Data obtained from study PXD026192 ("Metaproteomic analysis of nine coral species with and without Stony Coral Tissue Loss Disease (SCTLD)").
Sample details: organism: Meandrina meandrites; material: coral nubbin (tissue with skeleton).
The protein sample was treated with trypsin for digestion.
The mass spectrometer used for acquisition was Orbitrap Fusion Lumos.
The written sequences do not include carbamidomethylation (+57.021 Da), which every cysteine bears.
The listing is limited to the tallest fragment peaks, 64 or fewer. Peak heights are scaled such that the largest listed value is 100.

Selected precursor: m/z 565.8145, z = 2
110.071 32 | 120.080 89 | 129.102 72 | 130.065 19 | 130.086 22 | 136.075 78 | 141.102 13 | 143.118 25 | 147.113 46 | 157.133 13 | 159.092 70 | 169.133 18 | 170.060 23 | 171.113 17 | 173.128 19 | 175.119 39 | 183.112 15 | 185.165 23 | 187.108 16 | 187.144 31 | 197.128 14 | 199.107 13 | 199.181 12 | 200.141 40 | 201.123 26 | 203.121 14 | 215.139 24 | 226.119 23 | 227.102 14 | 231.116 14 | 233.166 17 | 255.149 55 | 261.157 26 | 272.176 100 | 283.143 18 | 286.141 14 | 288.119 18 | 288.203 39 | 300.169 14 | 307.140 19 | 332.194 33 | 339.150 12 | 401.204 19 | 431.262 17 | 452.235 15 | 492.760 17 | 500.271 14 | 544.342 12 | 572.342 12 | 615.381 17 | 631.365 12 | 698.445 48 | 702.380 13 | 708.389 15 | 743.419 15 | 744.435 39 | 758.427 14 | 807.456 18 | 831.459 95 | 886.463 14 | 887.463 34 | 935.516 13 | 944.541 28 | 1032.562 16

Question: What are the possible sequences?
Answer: WLSEALVANK
How sure: 99%
Alternative assignments: none

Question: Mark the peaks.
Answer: 129.102: y1-H2O | 130.086: y1-NH3 | 147.113: y1 | 159.092: immonium W | 261.157: y2 | 272.176: a2 | 288.119: internal SEA | 300.169: b2 | 332.194: y3 | 401.204: internal LSEA | 431.262: y4 | 544.342: y5 | 615.381: y6 | 744.435: y7 | 831.459: y8 | 944.541: y9

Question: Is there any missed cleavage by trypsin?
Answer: Zero.

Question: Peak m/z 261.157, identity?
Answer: m/z 261.157 is assigned as y2, that is, the last 2 residues (NK), charge 1+.

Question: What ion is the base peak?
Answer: Peak at m/z 272.176, assigned a2: the first 2 residues (WL), charge 1+, minus CO.

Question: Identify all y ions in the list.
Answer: y1, y2, y3, y4, y5, y6, y7, y8 and y9.